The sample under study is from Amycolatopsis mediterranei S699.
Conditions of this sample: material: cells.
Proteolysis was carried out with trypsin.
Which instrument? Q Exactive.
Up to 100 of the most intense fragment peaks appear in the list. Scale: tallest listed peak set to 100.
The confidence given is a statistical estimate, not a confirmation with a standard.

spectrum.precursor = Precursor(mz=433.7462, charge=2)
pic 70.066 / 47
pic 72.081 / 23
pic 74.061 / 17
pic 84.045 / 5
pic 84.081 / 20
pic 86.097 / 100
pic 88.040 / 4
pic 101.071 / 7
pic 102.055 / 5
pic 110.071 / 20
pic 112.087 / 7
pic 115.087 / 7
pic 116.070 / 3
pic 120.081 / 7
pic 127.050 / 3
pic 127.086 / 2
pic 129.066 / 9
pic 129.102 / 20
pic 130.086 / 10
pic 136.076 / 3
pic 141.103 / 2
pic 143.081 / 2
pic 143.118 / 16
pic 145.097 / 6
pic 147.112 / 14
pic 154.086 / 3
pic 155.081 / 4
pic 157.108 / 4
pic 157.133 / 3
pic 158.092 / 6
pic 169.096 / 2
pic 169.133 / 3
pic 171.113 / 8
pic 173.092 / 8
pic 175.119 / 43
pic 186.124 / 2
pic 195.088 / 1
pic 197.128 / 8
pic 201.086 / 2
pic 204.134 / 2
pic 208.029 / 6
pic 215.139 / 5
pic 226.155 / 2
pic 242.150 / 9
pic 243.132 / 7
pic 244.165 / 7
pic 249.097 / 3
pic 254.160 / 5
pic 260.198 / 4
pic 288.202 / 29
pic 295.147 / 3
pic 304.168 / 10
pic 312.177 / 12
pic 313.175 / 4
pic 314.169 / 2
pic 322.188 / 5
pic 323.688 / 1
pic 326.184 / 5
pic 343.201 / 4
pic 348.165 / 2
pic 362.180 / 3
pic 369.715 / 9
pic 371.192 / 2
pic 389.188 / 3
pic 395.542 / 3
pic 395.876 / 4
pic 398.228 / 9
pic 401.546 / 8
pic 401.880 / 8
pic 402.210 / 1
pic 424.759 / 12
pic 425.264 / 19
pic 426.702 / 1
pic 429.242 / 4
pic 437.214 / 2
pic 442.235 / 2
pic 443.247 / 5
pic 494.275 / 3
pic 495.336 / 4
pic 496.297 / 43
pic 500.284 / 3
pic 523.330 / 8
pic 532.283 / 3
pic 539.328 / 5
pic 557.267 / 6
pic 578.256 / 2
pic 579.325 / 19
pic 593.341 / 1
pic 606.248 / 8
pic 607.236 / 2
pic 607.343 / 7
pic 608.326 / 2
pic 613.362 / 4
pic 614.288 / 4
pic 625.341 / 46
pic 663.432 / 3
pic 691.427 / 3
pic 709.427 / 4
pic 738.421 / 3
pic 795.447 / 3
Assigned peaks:
175.12 → y1 +R
312.18 → y2 +H
425.26 → y3 +L
496.30 → y4 +A
625.34 → y5 +E
313.18 → y5(2+)
738.42 → y6 +L
369.72 → y6(2+)
795.45 → y7 +G
398.23 → y7(2+)
129.07 → b2 +AG
242.15 → b3 +L
371.19 → b4 +E
442.24 → b5 +A
157.11 → y1-H2O
158.09 → y1-NH3
295.15 → y2-NH3
304.17 → y5-H2O(2+)
101.07 → a2
143.12 → GL-CO internal
171.11 → GL internal
173.09 → EA-CO internal
201.09 → EA internal
215.14 → LE-CO internal
243.13 → LE internal
314.17 → LEA internal
322.19 → ALH internal
84.05 → imm(E-H2O)
86.10 → imm(L/I)
102.06 → imm(E)
110.07 → imm(H)
112.09 → imm(R-NH3)
Top candidate: AGLEALHR (99%)
Molecular formula: C37H63N13O11 | Calculated mass: 865.4770 Da | Share of listed intensity explained: 50% | Cleavages seen: 7 of 7 | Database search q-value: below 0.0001 | Source protein: Flavin-dependent oxidoreductase (RAM_03285, A0A9R0U621) | Taxon: Amycolatopsis mediterranei | Observed mass: 865.478 Da